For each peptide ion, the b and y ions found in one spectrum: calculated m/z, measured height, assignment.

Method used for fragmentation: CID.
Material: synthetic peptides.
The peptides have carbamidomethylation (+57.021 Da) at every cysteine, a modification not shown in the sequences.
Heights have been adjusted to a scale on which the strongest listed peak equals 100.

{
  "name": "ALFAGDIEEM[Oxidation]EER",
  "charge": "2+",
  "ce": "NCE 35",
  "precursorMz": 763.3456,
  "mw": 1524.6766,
  "ions": {"304.162": [4, "y2"], "332.197": [11, "b3"], "403.234": [9, "b4"], "433.204": [7, "y3"], "460.255": [4, "b5"], "476.208": [2, "y7^2+"], "562.232": [3, "y9^2+"], "575.282": [13, "b6"], "580.240": [12, "y4"], "597.751": [10, "y10^2+"], "671.285": [100, "y11^2+"], "688.366": [25, "b7"], "709.282": [27, "y5"], "727.827": [2, "y12^2+"], "817.409": [13, "b8"], "838.325": [65, "y6"], "946.452": [8, "b9"], "951.409": [25, "y7"], "1066.436": [17, "y8"], "1093.487": [7, "b10"], "1123.457": [57, "y9"], "1194.494": [28, "y10"], "1222.530": [5, "b11"], "1341.563": [6, "y11"], "1351.572": [8, "b12"], "1454.647": [1, "y12"]}
}

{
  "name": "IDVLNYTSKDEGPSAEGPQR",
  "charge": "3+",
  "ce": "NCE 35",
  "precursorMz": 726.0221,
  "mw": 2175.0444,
  "ions": {"229.118": [4, "b2"], "229.130": [4, "y4^2+"], "293.651": [1, "y5^2+"], "328.187": [17, "b3"], "329.169": [4, "y6^2+"], "400.230": [15, "y3"], "421.212": [69, "y8^2+"], "441.271": [13, "b4"], "449.723": [41, "y9^2+"], "457.252": [100, "y4"], "514.244": [6, "y10^2+"], "555.314": [10, "b5"], "571.757": [6, "y11^2+"], "575.293": [13, "b10^2+"], "586.294": [57, "y5"], "635.805": [10, "y12^2+"], "639.814": [12, "b11^2+"], "657.331": [35, "y6"], "668.325": [25, "b12^2+"], "679.321": [19, "y13^2+"], "716.851": [17, "b13^2+"], "718.377": [9, "b6"], "729.845": [2, "y14^2+"], "744.363": [18, "y7"], "760.367": [12, "b14^2+"], "795.886": [23, "b15^2+"], "811.376": [52, "y15^2+"], "819.425": [6, "b7"], "841.416": [36, "y8"], "860.407": [69, "b16^2+"], "868.398": [98, "y16^2+"], "888.918": [8, "b17^2+"], "898.438": [27, "y9"], "906.457": [5, "b8"], "924.940": [58, "y17^2+"], "937.444": [3, "b18^2+"], "974.474": [32, "y18^2+"], "1027.480": [6, "y10"], "1031.987": [13, "y19^2+"], "1034.552": [5, "b9"], "1142.507": [4, "y11"], "1149.579": [7, "b10"], "1278.621": [28, "b11"], "1335.643": [26, "b12"], "1458.682": [1, "y14"], "1519.728": [1, "b14"], "1590.765": [1, "b15"]}
}

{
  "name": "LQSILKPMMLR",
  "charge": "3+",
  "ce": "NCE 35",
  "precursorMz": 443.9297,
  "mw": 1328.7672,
  "ions": {"175.119": [1, "y1"], "210.125": [1, "y3^2+"], "242.150": [25, "b2"], "288.203": [1, "y2"], "324.172": [8, "y5^2+"], "329.182": [3, "b3"], "342.226": [1, "b6^2+"], "388.219": [9, "y6^2+"], "419.243": [1, "y3"], "444.762": [1, "y7^2+"], "456.273": [1, "b8^2+"], "501.304": [8, "y8^2+"], "521.793": [1, "b9^2+"], "544.820": [100, "y9^2+"], "550.284": [1, "y4"], "555.350": [1, "b5"], "578.335": [1, "b10^2+"], "608.849": [9, "y10^2+"], "647.337": [7, "y5"], "683.445": [1, "b6"], "775.432": [1, "y6"], "780.498": [1, "b7"], "888.516": [1, "y7"], "911.538": [1, "b8"]}
}

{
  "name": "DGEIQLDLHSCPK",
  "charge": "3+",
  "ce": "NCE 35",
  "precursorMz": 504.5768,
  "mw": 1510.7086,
  "ions": {"147.113": [1, "y1"], "173.056": [4, "b2"], "244.166": [1, "y2"], "246.118": [1, "y4^2+"], "302.098": [16, "b3"], "314.647": [1, "y5^2+"], "371.189": [8, "y6^2+"], "404.196": [6, "y3"], "415.182": [7, "b4"], "428.703": [12, "y7^2+"], "485.245": [19, "y8^2+"], "491.228": [1, "y4"], "511.251": [1, "b9^2+"], "543.241": [2, "b5"], "549.274": [68, "y9^2+"], "605.816": [100, "y10^2+"], "628.287": [1, "y5"], "634.782": [1, "b11^2+"], "656.325": [2, "b6"], "670.337": [17, "y11^2+"], "683.309": [1, "b12^2+"], "698.848": [1, "y12^2+"], "741.371": [1, "y6"], "771.352": [2, "b7"], "856.398": [1, "y7"], "884.436": [1, "b8"], "969.482": [1, "y8"], "1021.495": [1, "b9"], "1097.541": [1, "y9"], "1210.625": [1, "y10"], "1268.558": [1, "b11"]}
}